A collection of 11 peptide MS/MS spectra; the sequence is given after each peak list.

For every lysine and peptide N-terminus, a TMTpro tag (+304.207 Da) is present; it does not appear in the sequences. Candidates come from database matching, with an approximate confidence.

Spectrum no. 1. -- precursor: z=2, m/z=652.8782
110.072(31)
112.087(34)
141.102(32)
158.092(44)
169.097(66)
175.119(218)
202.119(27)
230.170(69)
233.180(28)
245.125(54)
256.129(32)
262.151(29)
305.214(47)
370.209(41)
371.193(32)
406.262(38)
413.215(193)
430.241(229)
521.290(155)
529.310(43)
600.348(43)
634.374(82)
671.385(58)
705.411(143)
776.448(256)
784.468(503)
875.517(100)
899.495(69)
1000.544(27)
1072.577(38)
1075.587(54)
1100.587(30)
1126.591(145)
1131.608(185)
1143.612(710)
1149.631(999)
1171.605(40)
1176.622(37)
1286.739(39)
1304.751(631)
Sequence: TDLAAVPASR (confidence 99%)
Precursor mass error: -0.2 ppm | Matched intensity: 56% | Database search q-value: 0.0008 | Taxon: Homo sapiens | Residues the ladder does not order: P7-A8
Fragment matches:
110.072(31) unknown
112.087(34) Imm-R-NH3
141.102(32) PA-CO internal
158.092(44) y1-NH3
169.097(66) PA internal
175.119(218) y1
202.119(27) unknown
230.170(69) unknown
233.180(28) unknown
245.125(54) y2-NH3
256.129(32) PAS internal
262.151(29) y2
305.214(47) tag ion
370.209(41) unknown
371.193(32) DLAA internal
406.262(38) b1
413.215(193) y4-NH3
430.241(229) y4
521.290(155) b2
529.310(43) y5
600.348(43) y6
634.374(82) b3
671.385(58) y7
705.411(143) b4
776.448(256) b5
784.468(503) y8
875.517(100) b6
899.495(69) y9
1000.544(27) unknown
1072.577(38) unknown
1075.587(54) unknown
1100.587(30) unknown
1126.591(145) unknown
1131.608(185) unknown
1143.612(710) unknown
1149.631(999) unknown
1171.605(40) unknown
1176.622(37) unknown
1286.739(39) unknown
1304.751(631) precursor

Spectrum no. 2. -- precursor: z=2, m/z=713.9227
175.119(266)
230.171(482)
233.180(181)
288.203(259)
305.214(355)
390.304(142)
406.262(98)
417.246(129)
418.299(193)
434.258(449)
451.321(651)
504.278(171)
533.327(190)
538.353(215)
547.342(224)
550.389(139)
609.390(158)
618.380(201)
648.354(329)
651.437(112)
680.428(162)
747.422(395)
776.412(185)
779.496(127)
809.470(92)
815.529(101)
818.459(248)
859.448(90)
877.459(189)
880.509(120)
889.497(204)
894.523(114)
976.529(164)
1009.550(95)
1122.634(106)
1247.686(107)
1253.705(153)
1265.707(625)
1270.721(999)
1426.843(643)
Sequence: ELAEAASK (confidence 99%)
Precursor mass error: -1.1 ppm | Matched intensity: 44% | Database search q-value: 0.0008 | Taxon: Homo sapiens | Residues the ladder does not order: none
Fragment matches:
175.119(266) unknown
230.171(482) unknown
233.180(181) unknown
288.203(259) unknown
305.214(355) tag ion
390.304(142) unknown
406.262(98) a1
417.246(129) unknown
418.299(193) unknown
434.258(449) b1
451.321(651) y1
504.278(171) unknown
533.327(190) unknown
538.353(215) y2
547.342(224) b2
550.389(139) unknown
609.390(158) y3
618.380(201) b3
648.354(329) unknown
651.437(112) unknown
680.428(162) y4
747.422(395) b4
776.412(185) unknown
779.496(127) unknown
809.470(92) y5
815.529(101) unknown
818.459(248) b5
859.448(90) unknown
877.459(189) unknown
880.509(120) y6
889.497(204) b6
894.523(114) unknown
976.529(164) b7
1009.550(95) unknown
1122.634(106) unknown
1247.686(107) unknown
1253.705(153) unknown
1265.707(625) unknown
1270.721(999) unknown
1426.843(643) precursor
Probable second peptide in the scan: IDDQTVK, 2+, precursor 713.92. Ions: b2 (533.33); y2 (550.39); b3 (648.35); y3 (651.44); b4 (776.41); y4 (779.50); b5 (877.46); y5 (894.52); y6 (1009.55)

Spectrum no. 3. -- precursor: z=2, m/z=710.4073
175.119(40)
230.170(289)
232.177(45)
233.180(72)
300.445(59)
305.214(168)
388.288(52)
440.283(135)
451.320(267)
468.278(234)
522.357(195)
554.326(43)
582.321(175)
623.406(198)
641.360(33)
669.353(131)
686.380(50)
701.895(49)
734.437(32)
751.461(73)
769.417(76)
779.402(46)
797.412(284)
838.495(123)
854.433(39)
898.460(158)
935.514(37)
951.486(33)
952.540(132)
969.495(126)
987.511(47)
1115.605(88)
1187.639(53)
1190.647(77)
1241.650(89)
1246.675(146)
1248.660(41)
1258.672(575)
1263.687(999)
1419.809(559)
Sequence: YNSQTAK (confidence 99%)
Precursor mass error: -1.0 ppm | Matched intensity: 55% | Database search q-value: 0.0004 | Taxon: Homo sapiens | Residues the ladder does not order: none
Fragment matches:
175.119(40) unknown
230.170(289) unknown
232.177(45) unknown
233.180(72) unknown
300.445(59) unknown
305.214(168) tag ion
388.288(52) unknown
440.283(135) a1
451.320(267) y1
468.278(234) b1
522.357(195) y2
554.326(43) a2
582.321(175) b2
623.406(198) y3
641.360(33) a3
669.353(131) b3
686.380(50) unknown
701.895(49) precursor-NH3++
734.437(32) y4-NH3
751.461(73) y4
769.417(76) a4
779.402(46) b4-H2O
797.412(284) b4
838.495(123) y5
854.433(39) unknown
898.460(158) b5
935.514(37) y6-NH3
951.486(33) b6-H2O
952.540(132) y6
969.495(126) b6
987.511(47) unknown
1115.605(88) unknown
1187.639(53) unknown
1190.647(77) unknown
1241.650(89) unknown
1246.675(146) unknown
1248.660(41) unknown
1258.672(575) unknown
1263.687(999) unknown
1419.809(559) precursor

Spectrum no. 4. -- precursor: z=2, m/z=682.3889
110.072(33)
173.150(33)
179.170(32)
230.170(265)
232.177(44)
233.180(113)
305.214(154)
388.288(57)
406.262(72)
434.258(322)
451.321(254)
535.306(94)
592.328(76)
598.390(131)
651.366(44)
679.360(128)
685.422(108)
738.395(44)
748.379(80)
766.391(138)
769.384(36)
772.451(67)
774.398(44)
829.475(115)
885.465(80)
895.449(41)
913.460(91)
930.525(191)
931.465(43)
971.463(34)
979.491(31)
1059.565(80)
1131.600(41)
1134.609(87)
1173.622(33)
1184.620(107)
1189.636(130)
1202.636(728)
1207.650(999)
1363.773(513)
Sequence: ETGSSFK (confidence 99%)
Precursor mass error: -0.6 ppm | Matched intensity: 48% | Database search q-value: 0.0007 | Taxon: Homo sapiens | Residues the ladder does not order: none
Fragment matches:
110.072(33) unknown
173.150(33) unknown
179.170(32) unknown
230.170(265) unknown
232.177(44) unknown
233.180(113) unknown
305.214(154) tag ion
388.288(57) unknown
406.262(72) a1
434.258(322) b1
451.321(254) y1
535.306(94) b2
592.328(76) b3
598.390(131) y2
651.366(44) a4
679.360(128) b4
685.422(108) y3
738.395(44) a5
748.379(80) b5-H2O
766.391(138) b5
769.384(36) unknown
772.451(67) y4
774.398(44) unknown
829.475(115) y5
885.465(80) a6
895.449(41) b6-H2O
913.460(91) b6
930.525(191) y6
931.465(43) unknown
971.463(34) unknown
979.491(31) unknown
1059.565(80) unknown
1131.600(41) unknown
1134.609(87) unknown
1173.622(33) unknown
1184.620(107) unknown
1189.636(130) unknown
1202.636(728) unknown
1207.650(999) unknown
1363.773(513) precursor

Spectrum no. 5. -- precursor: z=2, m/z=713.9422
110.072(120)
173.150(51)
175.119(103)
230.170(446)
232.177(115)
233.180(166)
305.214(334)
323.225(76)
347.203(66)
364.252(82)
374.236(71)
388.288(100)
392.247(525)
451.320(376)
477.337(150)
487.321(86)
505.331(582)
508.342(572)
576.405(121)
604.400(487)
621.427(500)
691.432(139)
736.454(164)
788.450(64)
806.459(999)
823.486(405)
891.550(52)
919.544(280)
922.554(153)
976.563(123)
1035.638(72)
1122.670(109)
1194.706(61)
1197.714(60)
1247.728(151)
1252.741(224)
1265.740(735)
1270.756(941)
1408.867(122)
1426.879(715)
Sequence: SLVSDIGK (confidence 99%)
Precursor mass error: +0.7 ppm | Matched intensity: 65% | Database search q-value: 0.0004 | Taxon: Homo sapiens | Residues the ladder does not order: none
Fragment matches:
110.072(120) unknown
173.150(51) unknown
175.119(103) unknown
230.170(446) unknown
232.177(115) unknown
233.180(166) unknown
305.214(334) tag ion
323.225(76) unknown
347.203(66) unknown
364.252(82) a1
374.236(71) unknown
388.288(100) unknown
392.247(525) b1
451.320(376) y1
477.337(150) a2
487.321(86) b2-H2O
505.331(582) b2
508.342(572) y2
576.405(121) a3
604.400(487) b3
621.427(500) y3
691.432(139) b4
736.454(164) y4
788.450(64) b5-H2O
806.459(999) b5
823.486(405) y5
891.550(52) a6
919.544(280) b6
922.554(153) y6
976.563(123) b7
1035.638(72) y7
1122.670(109) unknown
1194.706(61) unknown
1197.714(60) unknown
1247.728(151) unknown
1252.741(224) unknown
1265.740(735) unknown
1270.756(941) unknown
1408.867(122) unknown
1426.879(715) precursor

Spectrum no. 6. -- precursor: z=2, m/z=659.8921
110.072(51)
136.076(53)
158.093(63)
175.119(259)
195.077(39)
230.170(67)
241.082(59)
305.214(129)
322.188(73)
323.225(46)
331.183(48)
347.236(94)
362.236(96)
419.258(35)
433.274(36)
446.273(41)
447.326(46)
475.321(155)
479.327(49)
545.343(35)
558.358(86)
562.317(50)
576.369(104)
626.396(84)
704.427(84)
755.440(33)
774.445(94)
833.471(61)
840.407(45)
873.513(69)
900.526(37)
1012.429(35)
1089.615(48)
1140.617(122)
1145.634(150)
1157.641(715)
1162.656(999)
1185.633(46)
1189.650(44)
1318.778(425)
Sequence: NQNIVLSAR (confidence 90%)
Precursor mass error: +0.5 ppm | Matched intensity: 25% | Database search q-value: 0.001 | Taxon: Homo sapiens | Residues the ladder does not order: Q2-I4, L6-A8
Fragment matches:
110.072(51) unknown
136.076(53) unknown
158.093(63) y1-NH3
175.119(259) y1
195.077(39) unknown
230.170(67) unknown
241.082(59) unknown
305.214(129) tag ion
322.188(73) unknown
323.225(46) unknown
331.183(48) unknown
347.236(94) unknown
362.236(96) unknown
419.258(35) b1
433.274(36) unknown
446.273(41) y4
447.326(46) unknown
475.321(155) unknown
479.327(49) unknown
545.343(35) y5
558.358(86) unknown
562.317(50) unknown
576.369(104) unknown
626.396(84) unknown
704.427(84) unknown
755.440(33) y7-NH3
774.445(94) b4
833.471(61) unknown
840.407(45) unknown
873.513(69) b5
900.526(37) y8
1012.429(35) unknown
1089.615(48) unknown
1140.617(122) unknown
1145.634(150) unknown
1157.641(715) unknown
1162.656(999) unknown
1185.633(46) unknown
1189.650(44) unknown
1318.778(425) precursor

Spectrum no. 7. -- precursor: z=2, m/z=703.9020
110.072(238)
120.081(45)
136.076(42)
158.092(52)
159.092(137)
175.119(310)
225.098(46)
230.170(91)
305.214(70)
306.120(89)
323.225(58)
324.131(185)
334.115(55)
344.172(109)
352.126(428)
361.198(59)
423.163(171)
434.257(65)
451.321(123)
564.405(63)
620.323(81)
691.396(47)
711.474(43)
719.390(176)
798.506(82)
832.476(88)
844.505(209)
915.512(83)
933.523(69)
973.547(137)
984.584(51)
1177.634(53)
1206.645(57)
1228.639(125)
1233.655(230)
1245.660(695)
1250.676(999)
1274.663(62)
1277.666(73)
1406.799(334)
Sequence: EEGVLTLWR (confidence 99%)
Precursor mass error: +0.3 ppm | Matched intensity: 33% | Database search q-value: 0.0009 | Taxon: Homo sapiens | Residues the ladder does not order: none
Fragment matches:
110.072(238) unknown
120.081(45) unknown
136.076(42) unknown
158.092(52) y1-NH3
159.092(137) Imm-W
175.119(310) y1
225.098(46) unknown
230.170(91) unknown
305.214(70) tag ion
306.120(89) unknown
323.225(58) unknown
324.131(185) unknown
334.115(55) unknown
344.172(109) y2-NH3
352.126(428) unknown
361.198(59) y2
423.163(171) unknown
434.257(65) b1
451.321(123) unknown
564.405(63) unknown
620.323(81) b3
691.396(47) a4
711.474(43) unknown
719.390(176) b4
798.506(82) unknown
832.476(88) b5
844.505(209) y7
915.512(83) b6-H2O
933.523(69) b6
973.547(137) y8
984.584(51) unknown
1177.634(53) unknown
1206.645(57) unknown
1228.639(125) unknown
1233.655(230) unknown
1245.660(695) unknown
1250.676(999) unknown
1274.663(62) unknown
1277.666(73) unknown
1406.799(334) precursor

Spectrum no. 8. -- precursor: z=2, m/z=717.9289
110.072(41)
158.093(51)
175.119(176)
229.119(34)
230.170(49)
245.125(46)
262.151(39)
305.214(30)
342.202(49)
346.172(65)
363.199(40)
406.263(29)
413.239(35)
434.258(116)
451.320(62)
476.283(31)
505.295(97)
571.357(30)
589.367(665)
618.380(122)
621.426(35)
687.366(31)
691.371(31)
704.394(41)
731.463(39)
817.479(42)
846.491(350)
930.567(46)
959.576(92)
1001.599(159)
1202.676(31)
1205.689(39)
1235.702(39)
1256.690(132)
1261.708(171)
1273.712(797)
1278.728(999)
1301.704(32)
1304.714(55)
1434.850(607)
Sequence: EAILDIITSR (confidence 99%)
Precursor mass error: +1.3 ppm | Matched intensity: 55% | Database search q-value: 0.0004 | Taxon: Homo sapiens | Residues the ladder does not order: none
Fragment matches:
110.072(41) unknown
158.093(51) y1-NH3
175.119(176) y1
229.119(34) LD internal
230.170(49) unknown
245.125(46) y2-NH3
262.151(39) y2
305.214(30) tag ion
342.202(49) ILD internal
346.172(65) y3-NH3
363.199(40) y3
406.263(29) a1
413.239(35) AILD internal
434.258(116) b1
451.320(62) unknown
476.283(31) y4
505.295(97) b2
571.357(30) y5-H2O
589.367(665) y5
618.380(122) b3
621.426(35) unknown
687.366(31) y6-NH3
691.371(31) unknown
704.394(41) y6
731.463(39) b4
817.479(42) y7
846.491(350) b5
930.567(46) y8
959.576(92) b6
1001.599(159) y9
1202.676(31) unknown
1205.689(39) unknown
1235.702(39) unknown
1256.690(132) unknown
1261.708(171) unknown
1273.712(797) unknown
1278.728(999) unknown
1301.704(32) unknown
1304.714(55) unknown
1434.850(607) precursor

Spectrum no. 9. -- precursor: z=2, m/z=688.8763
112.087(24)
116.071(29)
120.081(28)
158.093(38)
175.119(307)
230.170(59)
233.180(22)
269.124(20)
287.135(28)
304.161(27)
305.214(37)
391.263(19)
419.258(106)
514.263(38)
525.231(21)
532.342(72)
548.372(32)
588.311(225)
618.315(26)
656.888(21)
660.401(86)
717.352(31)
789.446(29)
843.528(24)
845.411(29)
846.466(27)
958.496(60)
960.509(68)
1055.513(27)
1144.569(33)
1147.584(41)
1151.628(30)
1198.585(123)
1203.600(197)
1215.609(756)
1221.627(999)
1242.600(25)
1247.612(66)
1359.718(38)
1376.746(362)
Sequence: NLQEGNLER (confidence 99%)
Precursor mass error: +0.0 ppm | Matched intensity: 38% | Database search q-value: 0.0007 | Taxon: Homo sapiens | Residues the ladder does not order: none
Fragment matches:
112.087(24) Imm-R-NH3
116.071(29) unknown
120.081(28) unknown
158.093(38) y1-NH3
175.119(307) y1
230.170(59) unknown
233.180(22) unknown
269.124(20) unknown
287.135(28) y2-NH3
304.161(27) y2
305.214(37) tag ion
391.263(19) a1
419.258(106) b1
514.263(38) y4-NH3
525.231(21) unknown
532.342(72) b2
548.372(32) unknown
588.311(225) y5
618.315(26) unknown
656.888(21) unknown
660.401(86) b3
717.352(31) y6
789.446(29) b4
843.528(24) unknown
845.411(29) y7
846.466(27) b5
958.496(60) y8
960.509(68) b6
1055.513(27) unknown
1144.569(33) unknown
1147.584(41) unknown
1151.628(30) unknown
1198.585(123) unknown
1203.600(197) unknown
1215.609(756) unknown
1221.627(999) unknown
1242.600(25) unknown
1247.612(66) unknown
1359.718(38) unknown
1376.746(362) precursor

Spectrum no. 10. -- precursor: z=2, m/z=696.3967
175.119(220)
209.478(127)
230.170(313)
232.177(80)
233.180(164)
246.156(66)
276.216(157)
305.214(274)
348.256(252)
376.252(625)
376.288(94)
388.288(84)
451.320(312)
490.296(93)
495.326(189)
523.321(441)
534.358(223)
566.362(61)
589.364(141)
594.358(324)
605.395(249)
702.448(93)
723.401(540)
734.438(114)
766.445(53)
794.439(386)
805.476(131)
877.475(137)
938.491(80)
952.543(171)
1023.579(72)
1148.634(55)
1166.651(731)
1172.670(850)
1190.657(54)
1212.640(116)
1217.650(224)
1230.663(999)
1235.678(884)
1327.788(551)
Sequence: AFAEAM(+15.99)K (confidence 99%)
Precursor mass error: +0.9 ppm | Matched intensity: 42% | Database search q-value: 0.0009 | Taxon: Homo sapiens | Residues the ladder does not order: none
Fragment matches:
175.119(220) unknown
209.478(127) unknown
230.170(313) unknown
232.177(80) unknown
233.180(164) unknown
246.156(66) unknown
276.216(157) unknown
305.214(274) tag ion
348.256(252) a1
376.252(625) b1
376.288(94) unknown
388.288(84) unknown
451.320(312) y1
490.296(93) unknown
495.326(189) a2
523.321(441) b2
534.358(223) y2-CH4SO
566.362(61) a3
589.364(141) unknown
594.358(324) b3
605.395(249) y3-CH4SO
702.448(93) unknown
723.401(540) b4
734.438(114) y4-CH4SO
766.445(53) a5
794.439(386) b5
805.476(131) y5-CH4SO
877.475(137) b6-CH4SO
938.491(80) unknown
952.543(171) y6-CH4SO
1023.579(72) unknown
1148.634(55) unknown
1166.651(731) unknown
1172.670(850) unknown
1190.657(54) unknown
1212.640(116) unknown
1217.650(224) unknown
1230.663(999) unknown
1235.678(884) unknown
1327.788(551) unknown

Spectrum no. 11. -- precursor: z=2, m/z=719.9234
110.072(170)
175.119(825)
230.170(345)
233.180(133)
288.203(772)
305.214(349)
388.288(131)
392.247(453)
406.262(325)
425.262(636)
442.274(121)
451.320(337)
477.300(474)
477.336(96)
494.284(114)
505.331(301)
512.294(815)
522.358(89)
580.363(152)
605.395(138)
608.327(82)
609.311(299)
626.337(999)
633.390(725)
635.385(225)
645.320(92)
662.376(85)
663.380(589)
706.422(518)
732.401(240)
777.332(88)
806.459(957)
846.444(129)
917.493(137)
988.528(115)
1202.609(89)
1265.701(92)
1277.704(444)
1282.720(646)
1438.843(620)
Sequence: SIQPEEK (confidence 99%)
Precursor mass error: -0.1 ppm | Matched intensity: 31% | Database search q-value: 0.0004 | Taxon: Homo sapiens | Residues the ladder does not order: P4-E5
Fragment matches:
110.072(170) unknown
175.119(825) unknown
230.170(345) unknown
233.180(133) unknown
288.203(772) unknown
305.214(349) tag ion
388.288(131) unknown
392.247(453) b1
406.262(325) unknown
425.262(636) unknown
442.274(121) unknown
451.320(337) y1
477.300(474) unknown
477.336(96) a2
494.284(114) unknown
505.331(301) b2
512.294(815) unknown
522.358(89) unknown
580.363(152) y2
605.395(138) a3
608.327(82) unknown
609.311(299) unknown
626.337(999) unknown
633.390(725) b3
635.385(225) unknown
645.320(92) unknown
662.376(85) unknown
663.380(589) unknown
706.422(518) unknown
732.401(240) unknown
777.332(88) unknown
806.459(957) y4
846.444(129) unknown
917.493(137) y5-NH3
988.528(115) b6
1202.609(89) unknown
1265.701(92) unknown
1277.704(444) unknown
1282.720(646) unknown
1438.843(620) precursor

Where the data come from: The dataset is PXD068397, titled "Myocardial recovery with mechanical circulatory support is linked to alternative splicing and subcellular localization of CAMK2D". Material from Homo sapiens was analysed. Heart tissue reduced/alkylated (TCEP, chloroacetamide), SP3 Lys-C/trypsin digestion, TiO2 then Fe-NTA phosphopeptide enrichment, TMTpro labelling, high-pH reversed-phase fractionation into 12 fractions, nanoLC C18 on Q Exactive HF-X, DDA top15 HCD. Enzyme: trypsin. Mass spectrometer: Q Exactive HF-X. Charge deconvolution was applied to those fragments whose charge was readable.